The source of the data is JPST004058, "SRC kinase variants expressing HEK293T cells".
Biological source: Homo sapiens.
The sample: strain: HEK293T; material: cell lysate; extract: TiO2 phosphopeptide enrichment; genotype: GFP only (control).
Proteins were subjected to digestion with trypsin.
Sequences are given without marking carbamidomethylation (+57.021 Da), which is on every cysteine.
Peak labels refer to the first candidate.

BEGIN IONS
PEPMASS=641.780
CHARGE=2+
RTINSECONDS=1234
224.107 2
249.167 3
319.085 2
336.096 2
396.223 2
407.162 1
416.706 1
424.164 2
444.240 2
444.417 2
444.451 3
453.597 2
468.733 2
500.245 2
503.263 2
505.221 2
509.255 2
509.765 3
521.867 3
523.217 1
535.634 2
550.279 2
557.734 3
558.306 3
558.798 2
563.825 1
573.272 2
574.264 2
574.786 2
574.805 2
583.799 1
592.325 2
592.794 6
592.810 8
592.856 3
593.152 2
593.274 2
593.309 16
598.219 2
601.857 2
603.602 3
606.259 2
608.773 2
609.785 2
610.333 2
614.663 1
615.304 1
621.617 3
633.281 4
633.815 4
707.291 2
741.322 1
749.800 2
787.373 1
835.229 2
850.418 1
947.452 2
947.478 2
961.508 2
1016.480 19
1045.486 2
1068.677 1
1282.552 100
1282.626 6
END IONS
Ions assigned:
mz,ion
593.274,y5+
850.418,y8+
947.452,y9+
557.734,y10++
606.259,y11++
336.096,b3+
416.706,y8-H2O++
1016.480,y10-H3PO4+
574.264,y11-CH4SO++
592.794,parent-H3PO4++
1282.552,parent+
Leading candidate: APS[+79.9663]PSGLM[+15.9949]SPSR - 0.90
Modified residues: phosphorylation on S3 and oxidation on M8
Chemical formula: C49H84N15O21PS
Share of listed intensity explained: 52%
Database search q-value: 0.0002
Protein: Calmodulin-regulated spectrin-associated protein 3 (CAMSAP3, Q9P1Y5)
Location: 1072-1083
Species: Homo sapiens
Neutral mass: 1281.545 Da
Order not fixed by the main ion series: S5-L7, M8-R12